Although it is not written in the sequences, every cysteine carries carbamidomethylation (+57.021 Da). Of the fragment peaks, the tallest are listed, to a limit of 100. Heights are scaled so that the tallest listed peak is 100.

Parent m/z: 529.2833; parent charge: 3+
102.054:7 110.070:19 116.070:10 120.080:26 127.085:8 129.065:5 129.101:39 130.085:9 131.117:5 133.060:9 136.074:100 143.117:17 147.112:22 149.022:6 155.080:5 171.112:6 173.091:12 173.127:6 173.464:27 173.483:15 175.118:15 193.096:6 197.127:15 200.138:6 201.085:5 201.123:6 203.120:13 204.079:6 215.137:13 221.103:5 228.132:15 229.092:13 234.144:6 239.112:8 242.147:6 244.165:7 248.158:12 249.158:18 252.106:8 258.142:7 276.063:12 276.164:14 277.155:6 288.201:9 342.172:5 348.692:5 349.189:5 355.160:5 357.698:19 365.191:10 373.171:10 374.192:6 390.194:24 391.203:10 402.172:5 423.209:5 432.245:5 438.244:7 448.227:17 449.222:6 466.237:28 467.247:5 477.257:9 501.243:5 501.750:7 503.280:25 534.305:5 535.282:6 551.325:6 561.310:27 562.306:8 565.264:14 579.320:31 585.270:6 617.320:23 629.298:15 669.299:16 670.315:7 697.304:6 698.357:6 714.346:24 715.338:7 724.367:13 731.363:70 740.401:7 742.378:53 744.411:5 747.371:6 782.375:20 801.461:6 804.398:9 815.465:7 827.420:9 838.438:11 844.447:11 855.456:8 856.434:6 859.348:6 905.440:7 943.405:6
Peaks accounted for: 102.054 is imm. E | 110.070 is imm. H | 129.101 is y1-H2O | 130.085 is y1-NH3 | 136.074 is imm. Y | 147.112 is y1 | 197.127 is internal TI-H2O | 200.138 is a2 | 215.137 is internal TI | 221.103 is internal HT-H2O | 228.132 is b2 | 229.092 is internal NN | 239.112 is internal HT | 249.158 is internal IY-CO | 252.106 is internal NH | 258.142 is y2-H2O | 277.155 is internal IY | 342.172 is internal INN | 365.191 is b3 | 373.171 is y3-NH3 | 390.194 is y3 | 438.244 is a4 | 448.227 is b4-H2O | 466.237 is b4 | 503.280 is y4 | 551.325 is a5 | 561.310 is b5-H2O | 579.320 is b5 | 617.320 is y5 | 724.367 is b6-H2O | 731.363 is y6 | 742.378 is b6 | 827.420 is y7-NH3 | 838.438 is b7-NH3 | 844.447 is y7 | 855.456 is b7
Best candidate: LNHTIYINNLNEK (confidence 99%)
Chemical formula: C70H112N20O22 | Mass error: +1.3 ppm | Explained intensity: 55% | Protein match: U1 small nuclear ribonucleoprotein A (H4Q32_013975, A0ABQ8LSN6) | Protein positions: 8-20 | Observed mass: 1584.828 Da | Stretches of unproven order: L1-N2, N11-E12

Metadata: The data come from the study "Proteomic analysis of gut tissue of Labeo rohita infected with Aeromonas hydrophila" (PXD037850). The sample analysed here came from Labeo rohita. Recorded for this sample: material: intestine tissue; treatment: vehicle (PBS injection); time: 48 hours post infection. Proteins were digested with trypsin. MS instrument: Orbitrap Fusion | fragmentation: HCD.